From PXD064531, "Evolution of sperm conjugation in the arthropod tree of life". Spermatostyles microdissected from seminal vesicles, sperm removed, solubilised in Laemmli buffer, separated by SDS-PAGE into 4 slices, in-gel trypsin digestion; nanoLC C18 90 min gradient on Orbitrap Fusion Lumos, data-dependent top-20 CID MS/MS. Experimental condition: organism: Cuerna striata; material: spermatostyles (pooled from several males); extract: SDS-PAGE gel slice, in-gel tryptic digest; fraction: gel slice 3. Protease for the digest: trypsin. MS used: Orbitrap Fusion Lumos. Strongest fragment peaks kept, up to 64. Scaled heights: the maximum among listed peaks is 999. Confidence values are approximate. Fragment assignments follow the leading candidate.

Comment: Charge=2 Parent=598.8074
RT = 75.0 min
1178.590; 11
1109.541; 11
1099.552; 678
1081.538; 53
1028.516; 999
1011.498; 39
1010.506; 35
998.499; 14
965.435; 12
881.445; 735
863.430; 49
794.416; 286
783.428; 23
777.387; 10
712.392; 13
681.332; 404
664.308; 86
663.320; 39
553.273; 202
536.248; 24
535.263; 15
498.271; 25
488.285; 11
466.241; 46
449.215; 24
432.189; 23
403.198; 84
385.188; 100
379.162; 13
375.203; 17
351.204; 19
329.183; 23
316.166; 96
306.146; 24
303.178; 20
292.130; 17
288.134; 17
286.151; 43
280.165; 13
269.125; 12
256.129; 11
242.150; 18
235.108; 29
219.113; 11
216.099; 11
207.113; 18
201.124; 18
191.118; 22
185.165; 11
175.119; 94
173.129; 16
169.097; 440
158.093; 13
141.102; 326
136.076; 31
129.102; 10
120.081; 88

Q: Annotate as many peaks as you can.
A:
1028.516,y8
881.445,y7
1099.552,y9
169.097,b2
681.332,y5
141.102,a2
794.416,y6
553.273,y4
385.188,b4-H2O
316.166,b3
175.119,y1
120.081,Imm-F
664.308,y5-NH3
403.198,b4
1081.538,y9-H2O
863.430,y7-H2O
466.241,y3
286.151,y2-NH3
1011.498,y8-NH3
663.320,y5-H2O
1010.506,y8-H2O
136.076,Imm-Y
235.108,internal-FS
498.271,b5-H2O
536.248,y4-NH3
449.215,y3-NH3
306.146,internal-AFS
329.183,internal-SIQ
191.118,internal-AF-CO
303.178,y2
242.150,internal-IQ
207.113,internal-FS-CO
201.124,internal-SI
375.203,a4
292.130,internal-YQ
288.134,internal-AFS-H2O
173.129,internal-SI-CO
535.263,y4-H2O
158.093,y1-NH3
379.162,internal-QSY
216.099,internal-QS
219.113,internal-AF
777.387,y6-NH3

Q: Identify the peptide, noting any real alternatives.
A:
1. PAFSIQSYQR (confidence 0.99)

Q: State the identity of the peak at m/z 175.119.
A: m/z 175.119: y1, the last residue (R), charge 1+.

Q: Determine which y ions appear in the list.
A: y1, y2, y3, y4, y5, y6, y7, y8 and y9.